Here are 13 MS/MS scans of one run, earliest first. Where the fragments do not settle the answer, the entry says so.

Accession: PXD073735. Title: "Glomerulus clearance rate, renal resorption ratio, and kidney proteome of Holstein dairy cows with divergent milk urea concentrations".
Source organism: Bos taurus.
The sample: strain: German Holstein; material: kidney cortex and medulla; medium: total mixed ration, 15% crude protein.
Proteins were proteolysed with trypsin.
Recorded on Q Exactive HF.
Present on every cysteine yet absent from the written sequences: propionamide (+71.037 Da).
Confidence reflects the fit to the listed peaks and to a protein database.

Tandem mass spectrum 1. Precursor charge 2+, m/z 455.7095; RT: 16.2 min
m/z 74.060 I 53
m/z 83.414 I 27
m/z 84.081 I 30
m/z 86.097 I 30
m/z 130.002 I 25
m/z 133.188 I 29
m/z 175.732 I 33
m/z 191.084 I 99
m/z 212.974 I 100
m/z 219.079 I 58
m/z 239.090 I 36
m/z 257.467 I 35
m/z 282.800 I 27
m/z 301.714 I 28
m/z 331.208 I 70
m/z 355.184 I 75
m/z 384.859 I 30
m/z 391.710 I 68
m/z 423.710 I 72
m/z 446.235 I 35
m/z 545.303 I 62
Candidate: M[+15.9949]AM[+15.9949]VDVGR - 0.99
Molecular formula: C35H63N11O13S2; Precursor mass error: -0.4 ppm; Explained intensity: 39%; Backbone bonds with an ion: 4 of 7; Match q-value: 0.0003; Observed mass: 909.404 Da
Fragment matches:
- y(3), 331.208
- y(4), 446.235
- y(5), 545.303
- b(2), 219.079
- a(2), 191.084
- parent-CH4SO(2+), 423.710

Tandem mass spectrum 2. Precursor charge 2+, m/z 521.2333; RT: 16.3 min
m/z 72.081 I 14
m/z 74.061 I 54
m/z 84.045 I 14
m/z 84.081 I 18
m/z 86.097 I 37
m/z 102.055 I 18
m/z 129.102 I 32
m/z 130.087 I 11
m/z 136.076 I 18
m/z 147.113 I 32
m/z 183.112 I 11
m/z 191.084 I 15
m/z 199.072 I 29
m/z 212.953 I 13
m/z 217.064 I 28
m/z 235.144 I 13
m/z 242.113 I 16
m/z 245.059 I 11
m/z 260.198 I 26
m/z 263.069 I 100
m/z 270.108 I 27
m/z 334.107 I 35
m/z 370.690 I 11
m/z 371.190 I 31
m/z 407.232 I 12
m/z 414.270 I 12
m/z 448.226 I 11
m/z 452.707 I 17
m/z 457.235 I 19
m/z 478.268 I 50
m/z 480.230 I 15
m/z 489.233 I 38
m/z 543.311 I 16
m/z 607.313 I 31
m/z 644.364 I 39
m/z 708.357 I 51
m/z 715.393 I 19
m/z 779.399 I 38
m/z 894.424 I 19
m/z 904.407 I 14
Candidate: M[+15.9949]DATEAM[+15.9949]IK - 0.99
Molecular formula: C41H72N10O17S2; Precursor mass error: +0.2 ppm; Explained intensity: 76%; Backbone bonds with an ion: 8 of 8; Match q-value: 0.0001; Protein match: Angiotensin-converting enzyme (ACE, P12820); Organism: Bos taurus; Observed mass: 1040.452 Da
Fragment matches:
- y(1), 147.113
- y(2), 260.198
- y(3), 407.232
- y(4), 478.268
- y(5), 607.313
- y(6), 708.357
- y(7), 779.399
- y(8), 894.424
- b(2), 263.069
- b(3), 334.107
- y(1)-H2O, 129.102
- y(1)-NH3, 130.087
- y(4)-CH4SO, 414.270
- y(5)-CH4SO, 543.311
- y(6)-CH4SO, 644.364
- y(7)-CH4SO, 715.393
- b(2)-CH4SO, 199.072
- b(2)-H2O, 245.059
- b(3)-CH4SO, 270.108
- parent-CH4SO(2+), 489.233
- imm(T), 74.061
- imm(E-H2O), 84.045
- imm(K-NH3), 84.081
- imm(L/I), 86.097
- imm(E), 102.055

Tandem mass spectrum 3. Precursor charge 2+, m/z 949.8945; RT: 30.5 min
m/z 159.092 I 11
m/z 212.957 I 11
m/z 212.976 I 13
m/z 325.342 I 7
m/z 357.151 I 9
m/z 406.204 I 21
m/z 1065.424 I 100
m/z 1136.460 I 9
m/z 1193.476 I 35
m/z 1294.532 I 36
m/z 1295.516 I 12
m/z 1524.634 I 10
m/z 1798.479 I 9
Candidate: WSTTETGAPCGTDDSSGR - 0.90
Molecular formula: C75H115N23O33S; Precursor mass error: -0.2 ppm; Explained intensity: 78%; Backbone bonds with an ion: 6 of 17; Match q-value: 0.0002; Protein match: Gamma-glutamylaminecyclotransferase (GGACT, Q0VFX9); Organism: Bos taurus; Observed mass: 1897.774 Da
Fragment matches:
- y(4), 406.204
- y(10), 1065.424
- y(11), 1136.460
- y(12), 1193.476
- y(13), 1294.532
- y(15), 1524.634
- imm(W), 159.092

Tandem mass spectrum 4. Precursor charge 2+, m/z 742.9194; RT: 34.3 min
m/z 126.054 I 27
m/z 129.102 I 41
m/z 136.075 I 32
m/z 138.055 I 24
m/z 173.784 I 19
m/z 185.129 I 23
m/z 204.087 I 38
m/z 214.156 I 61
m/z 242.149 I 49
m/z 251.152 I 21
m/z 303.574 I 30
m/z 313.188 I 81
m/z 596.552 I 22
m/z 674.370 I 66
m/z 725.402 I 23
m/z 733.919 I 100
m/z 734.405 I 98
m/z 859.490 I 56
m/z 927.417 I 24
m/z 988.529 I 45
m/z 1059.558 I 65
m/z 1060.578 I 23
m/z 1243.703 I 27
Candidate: QLALAEGKPLETSK - 0.90
Molecular formula: C65H113N17O22; Precursor mass error: -0.2 ppm; Explained intensity: 71%; Backbone bonds with an ion: 6 of 13; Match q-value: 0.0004; Protein match: Methionine--tRNA ligase, cytoplasmic (MARS1, Q2T9L8); Organism: Bos taurus; Observed mass: 1483.824 Da
Fragment matches:
- y(6), 674.370
- y(8), 859.490
- y(9), 988.529
- y(10), 1059.558
- y(12), 1243.703
- b(2), 242.149
- b(3), 313.188
- y(1)-H2O, 129.102
- a(2), 214.156
- parent-H2O(2+), 733.919
- parent-NH3(2+), 734.405
- internal LA, 185.129

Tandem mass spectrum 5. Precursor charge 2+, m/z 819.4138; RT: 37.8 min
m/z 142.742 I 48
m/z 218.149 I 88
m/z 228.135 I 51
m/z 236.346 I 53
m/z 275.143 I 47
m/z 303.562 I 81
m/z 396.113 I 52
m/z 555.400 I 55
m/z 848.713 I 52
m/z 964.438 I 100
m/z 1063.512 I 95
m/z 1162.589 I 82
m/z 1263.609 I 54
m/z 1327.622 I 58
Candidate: VGAFTVVCKDAEEAK - 0.90
Molecular formula: C71H116N18O24S; Precursor mass error: -0.0 ppm; Explained intensity: 51%; Backbone bonds with an ion: 6 of 14; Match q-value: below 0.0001; Protein match: Aspartate aminotransferase, mitochondrial (GOT2, P12344); Organism: Bos taurus; Observed mass: 1636.813 Da
Fragment matches:
- y(2), 218.149
- y(8), 964.438
- y(9), 1063.512
- y(11), 1263.609
- b(3), 228.135
- b(11), 1162.589

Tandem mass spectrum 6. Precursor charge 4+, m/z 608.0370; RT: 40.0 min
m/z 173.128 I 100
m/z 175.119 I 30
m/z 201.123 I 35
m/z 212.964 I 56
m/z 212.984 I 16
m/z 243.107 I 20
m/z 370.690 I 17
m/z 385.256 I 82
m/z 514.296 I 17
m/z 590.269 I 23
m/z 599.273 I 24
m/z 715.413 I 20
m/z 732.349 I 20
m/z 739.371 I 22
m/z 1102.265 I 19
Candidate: SLEDQEAM[+15.9949]RPLEEENQEPLR - 0.60
Observed mass: 2428.119 Da
Fragment matches:
- y(1), 175.119
- y(3), 385.256
- y(4), 514.296
- b(2), 201.123
- y(6)-NH3, 739.371
- a(2), 173.128
- internal NQ, 243.107

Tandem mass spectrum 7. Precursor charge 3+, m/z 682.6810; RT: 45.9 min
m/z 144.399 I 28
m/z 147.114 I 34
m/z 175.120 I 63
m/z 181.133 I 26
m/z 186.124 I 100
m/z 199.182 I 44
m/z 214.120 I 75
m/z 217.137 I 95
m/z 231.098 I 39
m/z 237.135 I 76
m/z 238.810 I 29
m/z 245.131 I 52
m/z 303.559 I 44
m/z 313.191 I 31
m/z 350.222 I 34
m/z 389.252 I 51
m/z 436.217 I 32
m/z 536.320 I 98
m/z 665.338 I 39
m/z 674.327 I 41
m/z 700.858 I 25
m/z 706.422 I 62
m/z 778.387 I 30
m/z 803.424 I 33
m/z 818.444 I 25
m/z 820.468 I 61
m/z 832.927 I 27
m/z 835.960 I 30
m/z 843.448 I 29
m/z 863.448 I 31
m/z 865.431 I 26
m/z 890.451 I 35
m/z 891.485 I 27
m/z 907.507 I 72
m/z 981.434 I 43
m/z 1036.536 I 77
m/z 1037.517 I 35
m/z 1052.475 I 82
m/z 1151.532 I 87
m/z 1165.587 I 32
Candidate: VHIQSSQTEESNGLFTLR - 0.99
Molecular formula: C87H140N26O31; Precursor mass error: +1.7 ppm; Explained intensity: 40%; Backbone bonds with an ion: 10 of 17; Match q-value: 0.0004; Protein match: Cell surface glycoprotein MUC18 (MCAM, E1BHQ9); Organism: Bos taurus; Observed mass: 2045.021 Da
Fragment matches:
- y(1), 175.120
- y(3), 389.252
- y(4), 536.320
- y(6), 706.422
- y(7), 820.468
- y(8), 907.507
- y(9), 1036.536
- y(10), 1165.587
- b(2), 237.135
- b(3), 350.222
- y(3)-H2O(2+), 186.124
- b(8)-H2O, 863.448

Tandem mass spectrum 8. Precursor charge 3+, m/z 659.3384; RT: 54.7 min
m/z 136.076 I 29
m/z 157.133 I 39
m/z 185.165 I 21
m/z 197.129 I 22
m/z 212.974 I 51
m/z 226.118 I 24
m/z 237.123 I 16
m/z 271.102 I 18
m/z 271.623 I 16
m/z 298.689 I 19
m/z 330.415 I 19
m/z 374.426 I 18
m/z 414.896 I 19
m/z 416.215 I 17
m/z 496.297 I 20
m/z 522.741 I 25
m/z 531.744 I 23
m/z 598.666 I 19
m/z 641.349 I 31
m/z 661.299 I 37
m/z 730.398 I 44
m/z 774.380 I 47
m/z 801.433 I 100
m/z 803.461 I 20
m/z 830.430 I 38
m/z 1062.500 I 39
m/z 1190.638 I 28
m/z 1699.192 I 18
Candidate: RDM[+15.9949]ELLSNSLAAYAHIR - 0.90
Molecular formula: C84H138N26O27S; Precursor mass error: -0.6 ppm; Explained intensity: 44%; Backbone bonds with an ion: 6 of 16; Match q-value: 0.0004; Protein match: Eva-1 homolog B (EVA1B, A6QLY9); Organism: Bos taurus; Observed mass: 1974.993 Da
Fragment matches:
- y(4), 496.297
- y(6), 730.398
- y(7), 801.433
- b(5), 661.299
- b(6), 774.380
- b(9), 1062.500
- b(9)(2+), 531.744
- b(9)-H2O(2+), 522.741
- imm(Y), 136.076

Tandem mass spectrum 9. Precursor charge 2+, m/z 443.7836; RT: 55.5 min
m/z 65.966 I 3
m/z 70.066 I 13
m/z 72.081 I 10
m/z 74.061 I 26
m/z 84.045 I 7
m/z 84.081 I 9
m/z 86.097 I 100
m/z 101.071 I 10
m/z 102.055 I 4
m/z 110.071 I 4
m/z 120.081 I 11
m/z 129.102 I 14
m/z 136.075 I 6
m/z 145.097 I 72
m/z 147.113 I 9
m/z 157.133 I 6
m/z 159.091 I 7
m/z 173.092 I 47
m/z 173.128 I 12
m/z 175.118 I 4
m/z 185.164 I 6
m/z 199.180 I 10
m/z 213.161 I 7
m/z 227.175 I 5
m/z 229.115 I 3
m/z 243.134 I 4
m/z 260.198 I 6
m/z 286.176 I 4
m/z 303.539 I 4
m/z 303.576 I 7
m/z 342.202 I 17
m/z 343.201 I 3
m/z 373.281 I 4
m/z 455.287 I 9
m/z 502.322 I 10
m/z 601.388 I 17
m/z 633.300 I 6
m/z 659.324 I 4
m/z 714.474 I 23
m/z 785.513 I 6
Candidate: ATILDIIK - 0.95
Molecular formula: C41H75N9O12; Precursor mass error: -1.0 ppm; Explained intensity: 71%; Backbone bonds with an ion: 5 of 7; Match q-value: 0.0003; Protein match: Testis-specific serine/threonine-protein kinase 4 (TSSK4, F6RLA2); Organism: Bos taurus; Observed mass: 885.553 Da
Fragment matches:
- y(1), 147.113
- y(2), 260.198
- y(3), 373.281
- y(5), 601.388
- y(6), 714.474
- b(2), 173.092
- b(3), 286.176
- y(1)-H2O, 129.102
- a(2), 145.097
- internal IL-CO, 199.180
- internal IL, 227.175
- internal ILD, 342.202
- internal ILDI, 455.287
- imm(T), 74.061
- imm(K-NH3), 84.081
- imm(L/I), 86.097

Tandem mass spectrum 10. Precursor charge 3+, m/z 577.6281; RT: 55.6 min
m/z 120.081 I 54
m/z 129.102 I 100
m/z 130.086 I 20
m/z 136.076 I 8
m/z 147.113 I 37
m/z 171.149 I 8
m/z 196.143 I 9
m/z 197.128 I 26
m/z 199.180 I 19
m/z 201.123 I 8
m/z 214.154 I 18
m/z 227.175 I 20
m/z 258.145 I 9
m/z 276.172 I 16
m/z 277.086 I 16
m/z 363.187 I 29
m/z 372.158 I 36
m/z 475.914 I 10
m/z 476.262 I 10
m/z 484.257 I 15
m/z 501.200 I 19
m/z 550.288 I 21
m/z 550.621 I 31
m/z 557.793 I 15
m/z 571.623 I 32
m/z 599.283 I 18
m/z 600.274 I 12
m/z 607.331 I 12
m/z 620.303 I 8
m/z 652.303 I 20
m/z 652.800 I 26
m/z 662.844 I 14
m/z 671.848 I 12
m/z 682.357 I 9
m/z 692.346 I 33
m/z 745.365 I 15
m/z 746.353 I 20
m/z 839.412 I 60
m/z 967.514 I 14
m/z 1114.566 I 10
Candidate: QLM[+15.9949]EVFKFDTISEK - 0.99
Molecular formula: C78H123N17O25S; Precursor mass error: +1.6 ppm; Explained intensity: 74%; Backbone bonds with an ion: 9 of 13; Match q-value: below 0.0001; Protein match: Antithrombin-III (SERPINC1, P41361); Organism: Bos taurus; Observed mass: 1729.862 Da
Fragment matches:
- y(1), 147.113
- y(3), 363.187
- y(6), 692.346
- y(7), 839.412
- y(8), 967.514
- y(8)(2+), 484.257
- y(9), 1114.566
- y(9)(2+), 557.793
- y(10)(2+), 607.331
- y(11)(2+), 671.848
- y(12)(2+), 745.365
- y(1)-H2O, 129.102
- y(1)-NH3, 130.086
- y(2)-H2O, 258.145
- y(11)-H2O(2+), 662.844
- b(3)-NH3, 372.158
- b(4)-NH3, 501.200
- b(5)-H2O, 599.283
- b(5)-NH3, 600.274
- b(6)-H2O, 746.353
- a(2), 214.154
- parent-H2O(3+), 571.623
- internal IS, 201.123
- internal FK, 276.172
- internal M[+15.9949]E, 277.086
- imm(F), 120.081

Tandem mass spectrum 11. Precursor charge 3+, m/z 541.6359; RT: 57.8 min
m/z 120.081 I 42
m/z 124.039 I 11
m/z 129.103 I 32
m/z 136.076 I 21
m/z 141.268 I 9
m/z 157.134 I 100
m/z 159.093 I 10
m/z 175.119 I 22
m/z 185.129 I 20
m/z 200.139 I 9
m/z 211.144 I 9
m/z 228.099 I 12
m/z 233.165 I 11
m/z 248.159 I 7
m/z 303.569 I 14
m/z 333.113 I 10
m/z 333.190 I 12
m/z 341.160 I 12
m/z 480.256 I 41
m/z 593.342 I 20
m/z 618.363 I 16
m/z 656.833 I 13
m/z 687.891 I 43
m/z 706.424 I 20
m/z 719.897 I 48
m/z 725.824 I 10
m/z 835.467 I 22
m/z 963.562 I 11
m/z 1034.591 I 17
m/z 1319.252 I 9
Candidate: AIGM[+15.9949]SLAKELIFSAR - 0.99
Molecular formula: C72H123N19O21S; Precursor mass error: -0.2 ppm; Explained intensity: 67%; Backbone bonds with an ion: 9 of 14; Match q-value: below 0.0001; Protein match: AU RNA binding methylglutaconyl-CoA hydratase (AUH, A0AAA9S6Z7); Organism: Bos taurus; Observed mass: 1621.886 Da
Fragment matches:
- y(1), 175.119
- y(3), 333.190
- y(4), 480.256
- y(5), 593.342
- y(6), 706.424
- y(7), 835.467
- y(8), 963.562
- y(9), 1034.591
- y(13)(2+), 719.897
- b(2), 185.129
- y(13)-CH4SO(2+), 687.891
- a(2), 157.134
- internal AK, 200.139
- imm(F), 120.081

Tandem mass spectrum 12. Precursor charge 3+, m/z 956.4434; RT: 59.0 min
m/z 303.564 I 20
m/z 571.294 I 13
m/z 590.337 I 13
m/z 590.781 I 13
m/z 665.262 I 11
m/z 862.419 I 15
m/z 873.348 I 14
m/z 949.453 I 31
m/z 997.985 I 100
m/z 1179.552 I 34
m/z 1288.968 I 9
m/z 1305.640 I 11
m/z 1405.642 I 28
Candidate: GGM[+15.9949]DYAYVPPPGLQPEPGYGYAPNQGR - 0.60
Observed mass: 2866.308 Da
Fragment matches:
- y(5), 571.294
- y(8), 862.419
- y(11), 1179.552
- y(13), 1405.642
- y(18)(2+), 949.453
- y(19)(2+), 997.985
- b(8), 873.348

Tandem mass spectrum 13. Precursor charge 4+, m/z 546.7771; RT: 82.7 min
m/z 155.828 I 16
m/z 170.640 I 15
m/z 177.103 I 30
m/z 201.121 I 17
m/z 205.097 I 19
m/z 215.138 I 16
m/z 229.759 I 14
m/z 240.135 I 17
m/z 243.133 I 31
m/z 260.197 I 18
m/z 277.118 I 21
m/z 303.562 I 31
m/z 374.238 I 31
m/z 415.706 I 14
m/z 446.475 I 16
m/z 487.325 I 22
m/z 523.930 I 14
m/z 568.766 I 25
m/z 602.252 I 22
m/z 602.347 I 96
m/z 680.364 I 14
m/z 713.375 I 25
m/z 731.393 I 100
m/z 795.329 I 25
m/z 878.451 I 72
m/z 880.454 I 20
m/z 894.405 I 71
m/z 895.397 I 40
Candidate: GFEKADM[+15.9949]VIEAVFEDLNLK - 0.99
Molecular formula: C98H154N22O32S; Precursor mass error: -1.2 ppm; Explained intensity: 71%; Backbone bonds with an ion: 10 of 18; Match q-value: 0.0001; Observed mass: 2183.079 Da
Fragment matches:
- y(2), 260.197
- y(3), 374.238
- y(4), 487.325
- y(5), 602.347
- y(6), 731.393
- y(7), 878.451
- b(2), 205.097
- b(7), 795.329
- b(8), 894.405
- b(10)(2+), 568.766
- y(6)-H2O, 713.375
- a(2), 177.103
- internal IE-CO, 215.138
- internal IE, 243.133
- internal FE, 277.118